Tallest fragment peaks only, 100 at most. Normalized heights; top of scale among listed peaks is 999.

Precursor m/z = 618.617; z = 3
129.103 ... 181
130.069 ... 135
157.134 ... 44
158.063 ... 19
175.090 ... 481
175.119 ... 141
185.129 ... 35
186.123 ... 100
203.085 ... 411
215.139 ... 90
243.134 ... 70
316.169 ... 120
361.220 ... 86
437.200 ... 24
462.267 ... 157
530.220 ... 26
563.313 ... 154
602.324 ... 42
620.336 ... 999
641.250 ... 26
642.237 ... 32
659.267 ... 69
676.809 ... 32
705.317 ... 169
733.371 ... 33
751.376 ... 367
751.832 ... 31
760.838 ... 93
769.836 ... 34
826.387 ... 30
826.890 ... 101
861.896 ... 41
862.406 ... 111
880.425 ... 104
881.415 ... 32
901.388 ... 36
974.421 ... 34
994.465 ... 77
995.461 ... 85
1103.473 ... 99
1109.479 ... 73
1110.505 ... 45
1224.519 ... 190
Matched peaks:
* 175.119 = y1
* 361.220 = y3
* 462.267 = y4
* 563.313 = y5
* 620.336 = y6
* 751.376 = y7
* 880.425 = y8
* 994.465 = y9
* 1109.479 = y10
* 1224.519 = y11
* 676.809 = y12²⁺
* 705.317 = y13²⁺
* 769.836 = y14²⁺
* 826.387 = y15²⁺
* 861.896 = y16²⁺
* 203.085 = b2
* 316.169 = b3
* 974.421 = b9
* 1103.473 = b10
* 602.324 = y6-H2O
* 733.371 = y7-H2O
* 862.406 = y8-H2O
* 760.838 = y14-H2O²⁺
* 175.090 = a2
* 157.134 = internal-AL-CO
* 185.129 = internal-AL
* 186.123 = internal-GK
* 215.139 = internal-LE-CO
* 243.134 = internal-LE
* 995.461 = y9 M+1
Ranking:
- MALEGKDDNEMGTTSVR: 0.99
Share of listed intensity explained: 86%
Bond coverage: 15 of 16
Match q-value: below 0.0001

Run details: The proteins were cleaved with trypsin. Data acquired on Q Exactive.